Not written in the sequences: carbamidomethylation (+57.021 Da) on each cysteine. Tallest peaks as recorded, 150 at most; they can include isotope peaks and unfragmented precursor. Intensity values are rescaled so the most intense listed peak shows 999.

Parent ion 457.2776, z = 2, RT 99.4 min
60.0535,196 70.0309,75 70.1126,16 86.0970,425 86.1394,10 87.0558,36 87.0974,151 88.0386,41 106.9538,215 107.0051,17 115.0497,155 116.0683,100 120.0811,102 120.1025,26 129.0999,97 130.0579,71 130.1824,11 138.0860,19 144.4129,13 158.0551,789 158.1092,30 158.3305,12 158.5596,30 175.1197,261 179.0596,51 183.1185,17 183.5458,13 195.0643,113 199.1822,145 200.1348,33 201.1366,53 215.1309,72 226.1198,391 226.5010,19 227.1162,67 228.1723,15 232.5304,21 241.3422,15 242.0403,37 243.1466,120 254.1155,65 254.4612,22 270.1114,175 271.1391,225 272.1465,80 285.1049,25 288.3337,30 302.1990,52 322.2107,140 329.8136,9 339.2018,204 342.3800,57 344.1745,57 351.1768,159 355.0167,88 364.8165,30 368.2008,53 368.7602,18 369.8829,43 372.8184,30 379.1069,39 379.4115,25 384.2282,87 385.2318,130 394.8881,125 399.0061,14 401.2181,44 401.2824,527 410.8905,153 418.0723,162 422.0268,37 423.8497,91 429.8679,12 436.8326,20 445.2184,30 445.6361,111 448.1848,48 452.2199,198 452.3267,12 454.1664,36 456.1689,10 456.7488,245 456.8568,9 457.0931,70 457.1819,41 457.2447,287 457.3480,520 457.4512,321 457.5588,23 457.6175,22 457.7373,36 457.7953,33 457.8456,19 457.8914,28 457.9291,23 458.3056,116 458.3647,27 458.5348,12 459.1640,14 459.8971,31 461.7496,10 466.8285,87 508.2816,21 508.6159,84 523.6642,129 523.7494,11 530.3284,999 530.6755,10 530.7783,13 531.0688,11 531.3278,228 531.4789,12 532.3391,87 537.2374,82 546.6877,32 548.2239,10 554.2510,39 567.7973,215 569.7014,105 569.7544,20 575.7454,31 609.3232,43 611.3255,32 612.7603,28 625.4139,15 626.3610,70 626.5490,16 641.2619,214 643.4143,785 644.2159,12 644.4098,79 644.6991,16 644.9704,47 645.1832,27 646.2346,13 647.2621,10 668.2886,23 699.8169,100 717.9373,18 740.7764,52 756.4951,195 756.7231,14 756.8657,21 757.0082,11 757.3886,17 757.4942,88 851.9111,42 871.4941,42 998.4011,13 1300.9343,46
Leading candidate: (+43.01)-NILELIR
Match confidence: fairly confident
Next best: none in contention
Modifications: carbamylation on the N-terminus; Chemical formula: C40H72N12O12; Calculated monoisotopic mass: 912.5393 Da
Ions assigned:
86.0970  L/I immonium
87.0558  N immonium
158.0551  b1
175.1197  y1
243.1466  a2
254.1155  b2-NH3
271.1391  b2
322.2107  y5^2
384.2282  b3
401.2824  y3
530.3284  y4
609.3232  b5-NH3
625.4139  y5-H2O
626.3610  b5
643.4143  y5
756.4951  y6

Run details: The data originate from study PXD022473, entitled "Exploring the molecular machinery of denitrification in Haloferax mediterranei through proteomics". Source organism: Haloferax mediterranei ATCC 33500. The sample: strain: R-4 (ATCC 33500); material: membrane fraction (detergent micelles); genotype: wild type; treatment: anaerobic with 50 mM nitrate (denitrifying); time: 6 days anaerobic incubation; medium: 20% salt water with 0.5% yeast extract; extract: Triton X-100 solubilised membrane proteins; method: reversed-phase peptide LC, positive ESI QTOF, Auto MS/MS. Digestion: trypsin. Fragmentation was carried out by CID.